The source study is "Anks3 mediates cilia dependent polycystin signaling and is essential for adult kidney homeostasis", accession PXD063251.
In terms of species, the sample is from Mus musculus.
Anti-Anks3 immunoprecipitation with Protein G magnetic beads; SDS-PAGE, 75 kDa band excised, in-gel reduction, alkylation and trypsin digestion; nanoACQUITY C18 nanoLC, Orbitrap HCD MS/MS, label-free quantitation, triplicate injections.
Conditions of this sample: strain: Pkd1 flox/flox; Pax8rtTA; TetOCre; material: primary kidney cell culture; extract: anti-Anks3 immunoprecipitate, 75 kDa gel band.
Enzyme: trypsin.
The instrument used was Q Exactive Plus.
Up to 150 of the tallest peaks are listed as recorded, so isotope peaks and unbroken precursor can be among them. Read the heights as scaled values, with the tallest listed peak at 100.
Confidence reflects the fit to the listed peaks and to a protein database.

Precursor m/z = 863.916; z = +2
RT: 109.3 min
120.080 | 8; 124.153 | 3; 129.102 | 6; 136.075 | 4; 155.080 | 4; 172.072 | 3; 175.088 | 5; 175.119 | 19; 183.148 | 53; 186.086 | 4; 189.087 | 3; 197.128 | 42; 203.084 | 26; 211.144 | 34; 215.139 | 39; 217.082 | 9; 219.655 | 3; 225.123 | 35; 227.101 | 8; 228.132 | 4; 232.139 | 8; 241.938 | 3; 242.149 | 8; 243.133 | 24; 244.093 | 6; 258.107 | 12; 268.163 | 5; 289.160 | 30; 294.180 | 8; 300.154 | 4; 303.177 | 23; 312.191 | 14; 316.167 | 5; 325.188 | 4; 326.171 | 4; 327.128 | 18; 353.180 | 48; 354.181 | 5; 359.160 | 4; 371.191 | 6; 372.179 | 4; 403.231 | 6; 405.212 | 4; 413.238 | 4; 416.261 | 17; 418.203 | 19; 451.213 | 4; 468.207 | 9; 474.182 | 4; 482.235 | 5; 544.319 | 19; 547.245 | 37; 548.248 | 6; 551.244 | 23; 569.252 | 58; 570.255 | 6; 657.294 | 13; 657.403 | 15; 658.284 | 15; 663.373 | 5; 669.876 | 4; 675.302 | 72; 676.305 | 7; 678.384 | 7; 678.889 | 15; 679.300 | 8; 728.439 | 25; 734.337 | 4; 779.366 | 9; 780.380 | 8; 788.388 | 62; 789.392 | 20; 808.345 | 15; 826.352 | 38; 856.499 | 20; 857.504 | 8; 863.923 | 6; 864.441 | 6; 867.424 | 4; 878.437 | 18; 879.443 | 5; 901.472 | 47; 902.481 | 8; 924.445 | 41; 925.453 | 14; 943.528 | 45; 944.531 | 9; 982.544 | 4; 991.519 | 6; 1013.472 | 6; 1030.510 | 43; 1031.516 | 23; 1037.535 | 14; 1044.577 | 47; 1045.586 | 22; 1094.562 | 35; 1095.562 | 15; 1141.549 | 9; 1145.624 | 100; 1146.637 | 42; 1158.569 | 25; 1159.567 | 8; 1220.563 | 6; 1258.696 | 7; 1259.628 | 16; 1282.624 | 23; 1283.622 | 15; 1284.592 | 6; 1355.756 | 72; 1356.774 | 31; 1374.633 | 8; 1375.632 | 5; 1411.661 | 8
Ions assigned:
175.119	y1 +R
482.235	y4 +GYS
867.424	y8
924.445	y9 +G
1037.535	y10 +I
1094.562	y11 +G
1282.624	y13 +GM
1411.661	y14 +E
203.084	b2 +MA
316.167	b3 +L
1284.592	b14-H2O
175.088	a2
136.075	immonium Y
925.453	y9 isotope
1095.562	y11 isotope
1283.622	y13 isotope
Assignment: MALEGMGIGSGQLGYSR
Confidence: very likely, 90%
Mods: none | Explained intensity: 12% | Bond coverage: 9 of 16 | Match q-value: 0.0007 | Protein match: Epsin-3 (Epn3, Q91W69) | Residues: 154-170 | Measured neutral mass: 1725.817 Da | Residues whose order the peaks leave open: M1-A2, G5-M6, S10-L13, G14-S16
Probable co-eluting peptide: ELEPITTSQALQIAGR (2+), giving y2 232.139, b2 243.133, y3 303.177, b3 372.179, y4 416.261, y5 544.319, y6 657.403, y7 728.439, y8 856.499, y9 943.528, y10 1044.577, y11 1145.624, y13 1355.756